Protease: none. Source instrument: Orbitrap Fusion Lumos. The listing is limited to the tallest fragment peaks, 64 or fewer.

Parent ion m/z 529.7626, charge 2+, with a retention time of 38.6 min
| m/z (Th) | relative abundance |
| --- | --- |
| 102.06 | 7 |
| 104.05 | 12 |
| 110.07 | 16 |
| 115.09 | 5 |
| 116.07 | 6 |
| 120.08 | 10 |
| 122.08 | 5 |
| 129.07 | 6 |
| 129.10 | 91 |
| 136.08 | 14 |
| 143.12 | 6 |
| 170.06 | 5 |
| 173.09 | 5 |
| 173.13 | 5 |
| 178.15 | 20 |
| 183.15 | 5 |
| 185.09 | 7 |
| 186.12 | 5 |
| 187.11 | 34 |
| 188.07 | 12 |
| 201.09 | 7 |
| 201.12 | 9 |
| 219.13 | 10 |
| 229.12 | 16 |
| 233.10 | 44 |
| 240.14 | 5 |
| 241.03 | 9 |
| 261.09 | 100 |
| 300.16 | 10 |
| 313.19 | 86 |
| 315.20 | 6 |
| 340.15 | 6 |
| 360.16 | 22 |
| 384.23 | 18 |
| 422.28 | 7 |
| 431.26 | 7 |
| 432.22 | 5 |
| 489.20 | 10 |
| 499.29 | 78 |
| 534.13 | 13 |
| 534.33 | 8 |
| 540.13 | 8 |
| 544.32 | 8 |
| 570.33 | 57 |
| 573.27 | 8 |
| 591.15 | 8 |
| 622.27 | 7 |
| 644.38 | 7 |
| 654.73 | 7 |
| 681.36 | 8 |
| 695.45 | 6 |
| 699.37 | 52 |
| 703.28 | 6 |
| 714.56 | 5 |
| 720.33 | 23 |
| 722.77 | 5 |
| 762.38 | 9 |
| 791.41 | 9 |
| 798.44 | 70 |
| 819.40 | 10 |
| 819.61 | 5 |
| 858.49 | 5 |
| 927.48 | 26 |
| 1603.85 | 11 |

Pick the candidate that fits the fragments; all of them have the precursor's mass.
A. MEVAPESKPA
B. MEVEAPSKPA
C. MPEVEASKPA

Answer: B
Counting the matched b and y ions gives 7 for A, 10 for B and 3 for C.

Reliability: 99%
Fragment matches:
m/z 187.11: y2 +PA
m/z 315.20: y3 +K
m/z 499.29: y5 +PS
m/z 570.33: y6 +A
m/z 699.37: y7 +E
m/z 798.44: y8 +V
m/z 927.48: y9 +E
m/z 261.09: b2 +ME
m/z 360.16: b3 +V
m/z 489.20: b4 +E
m/z 384.23: y4-H2O
m/z 681.36: y7-H2O
m/z 233.10: a2
m/z 173.09: int(EA-CO)
m/z 185.09: int(PS)
m/z 201.09: int(EA)
m/z 201.12: int(EV-CO)
m/z 229.12: int(EV)
m/z 300.16: int(VEA)
m/z 313.19: int(PSK)
m/z 102.06: imm(E)
m/z 104.05: imm(M)